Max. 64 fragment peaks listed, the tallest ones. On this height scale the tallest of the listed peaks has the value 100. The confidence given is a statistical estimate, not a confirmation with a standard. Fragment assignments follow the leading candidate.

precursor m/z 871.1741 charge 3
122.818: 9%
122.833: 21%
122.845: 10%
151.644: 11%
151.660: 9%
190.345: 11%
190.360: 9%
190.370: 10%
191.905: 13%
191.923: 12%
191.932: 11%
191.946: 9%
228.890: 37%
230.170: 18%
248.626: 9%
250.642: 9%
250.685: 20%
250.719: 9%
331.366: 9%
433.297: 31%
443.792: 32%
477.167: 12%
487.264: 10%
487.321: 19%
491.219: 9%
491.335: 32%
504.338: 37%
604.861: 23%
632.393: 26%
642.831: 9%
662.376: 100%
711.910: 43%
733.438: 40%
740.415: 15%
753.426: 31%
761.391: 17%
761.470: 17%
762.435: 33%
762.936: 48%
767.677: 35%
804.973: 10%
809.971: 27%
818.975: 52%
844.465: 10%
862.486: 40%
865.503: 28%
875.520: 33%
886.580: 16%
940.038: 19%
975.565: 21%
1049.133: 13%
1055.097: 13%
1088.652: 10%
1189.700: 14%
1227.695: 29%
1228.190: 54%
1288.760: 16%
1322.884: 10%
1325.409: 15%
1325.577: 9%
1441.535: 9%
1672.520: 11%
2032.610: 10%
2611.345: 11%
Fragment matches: 433.297 is y2 | 504.338 is y3 | 632.393 is y4 | 733.438 is y5 | 862.486 is y6 | 975.565 is y7 | 1088.652 is y8 | 1189.700 is y9 | 1288.760 is y10 | 886.580 is b4 | 443.792 is b4++ | 604.861 is b7++ | 662.376 is b8++ | 711.910 is b9++ | 762.435 is b10++ | 818.975 is b11++ | 875.520 is b12++ | 940.038 is b13++ | 844.465 is y6-H2O | 753.426 is b10-H2O++ | 809.971 is b11-H2O++ | 865.503 is parent-NH3+++ | 230.170 is tag ion | 762.936 is b10++ isotope
Ranked matches: {"(tmt)-ALK(tmt)DQGHDVTLIETQAGK(tmt)": "high"}
PTMs: a TMT 6/10/11-plex tag on the N-terminus, a TMT 6/10/11-plex tag on K3 and a TMT 6/10/11-plex tag on K18 | Monoisotopic mass: 2610.4950 Da | Precursor mass error: +2.1 ppm | Bonds covered: 11 of 17 | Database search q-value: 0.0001 | Precursor neutral mass: 2610.500 Da

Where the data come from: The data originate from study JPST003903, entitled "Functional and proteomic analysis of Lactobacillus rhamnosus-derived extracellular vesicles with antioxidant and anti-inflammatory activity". organism=Lacticaseibacillus rhamnosus. The sample: strain: BS-Pro-8 (KCTC 15876BP); material: bacterial vesicles (extracellular vesicles and cell-derived vesicles, pooled); method: TMT 6-plex, nano-LC C18, Orbitrap Exploris 480; tmt channels: extracellular vesicles and cell-derived vesicles. The peptides come from proteins digested with trypsin. The data were collected using HCD fragmentation.